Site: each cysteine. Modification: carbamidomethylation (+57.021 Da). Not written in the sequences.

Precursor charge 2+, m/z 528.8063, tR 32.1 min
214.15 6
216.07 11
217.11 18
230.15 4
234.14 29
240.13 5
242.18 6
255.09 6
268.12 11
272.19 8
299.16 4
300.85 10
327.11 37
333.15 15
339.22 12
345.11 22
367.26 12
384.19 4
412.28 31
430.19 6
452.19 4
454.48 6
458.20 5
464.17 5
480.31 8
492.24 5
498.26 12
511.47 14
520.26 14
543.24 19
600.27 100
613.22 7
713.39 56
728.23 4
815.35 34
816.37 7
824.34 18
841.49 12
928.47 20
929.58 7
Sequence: KLSDDLLPR [99%]
Modified residues: none
Precursor mass error: +0.5 ppm
Intensity explained: 22%
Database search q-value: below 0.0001
Protein: Sulfite reductase [NADPH] hemoprotein beta-component (cysI, O32213)
Position in protein: 173-181
Peak assignments: 815.35 y7, 928.47 y8, 498.26 y4, 367.26 y3-18, 272.19 y2, 480.31 y4-18, 816.37 y7 iso1, 613.22 y5, 929.58 y8 iso1, 255.09 y2-17, 242.18 b2, 214.15 a2, 728.23 y6

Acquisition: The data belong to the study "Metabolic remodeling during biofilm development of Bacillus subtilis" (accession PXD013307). The sample analysed here came from Bacillus subtilis subsp. subtilis NCIB 3610 = ATCC 6051 = DSM 10. Conditions of this sample: strain: NCIB 3610; material: pellicle biofilm cells; time: 28 h. The digestion used trypsin. Frag. method: HCD. Low-resolution MS/MS; allow 0.5 m/z on fragment masses.